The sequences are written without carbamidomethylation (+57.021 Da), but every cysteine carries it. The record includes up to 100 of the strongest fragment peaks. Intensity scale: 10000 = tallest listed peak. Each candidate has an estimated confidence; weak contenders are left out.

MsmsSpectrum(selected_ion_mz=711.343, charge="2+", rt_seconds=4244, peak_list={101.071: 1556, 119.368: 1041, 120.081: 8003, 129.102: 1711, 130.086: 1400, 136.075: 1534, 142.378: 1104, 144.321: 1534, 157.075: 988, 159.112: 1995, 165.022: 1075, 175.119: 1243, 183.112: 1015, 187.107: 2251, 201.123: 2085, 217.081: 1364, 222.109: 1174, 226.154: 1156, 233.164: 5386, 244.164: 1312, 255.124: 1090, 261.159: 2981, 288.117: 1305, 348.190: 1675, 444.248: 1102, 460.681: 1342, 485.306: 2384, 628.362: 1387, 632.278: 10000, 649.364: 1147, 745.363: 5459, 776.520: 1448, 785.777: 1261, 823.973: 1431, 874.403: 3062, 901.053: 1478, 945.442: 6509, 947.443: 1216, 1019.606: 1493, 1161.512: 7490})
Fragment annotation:
y1	175.119
y5	632.278
y6	745.363
y7	874.403
y8	945.442
y10	1161.512
b2	261.159
b3	348.190
a2	233.164
LS-H2O internal	183.112
LS internal	201.123
SE internal	217.081
SEA internal	288.117
Imm-F	120.081
Assignment: FLSEAELPECAR (99%)
Chemical formula: C61H96N16O21S
Calculated monoisotopic mass: 1420.6657 Da
Backbone bonds with an ion: 7 of 11
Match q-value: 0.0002
Protein: DNA-damage inducible protein 2 (DDI2, A0A671WG76)
Position in protein: 385-396
Species: Sparus aurata
Observed mass: 1420.671 Da

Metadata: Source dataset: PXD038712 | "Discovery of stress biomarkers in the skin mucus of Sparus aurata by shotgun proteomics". Sample origin: Sparus aurata. Gilthead seabream were exposed to mild and more intense levels of different stressors (overcrowding, repeated net-handling, hypoxia) in triplicate tanks, with four fish per tank sampled. Skin mucus proteomes were profiled by shotgun proteomics to find minimally invasive stress biomarkers and stress-related pathway changes. The sample was digested using trypsin. Instrument of acquisition: Q Exactive.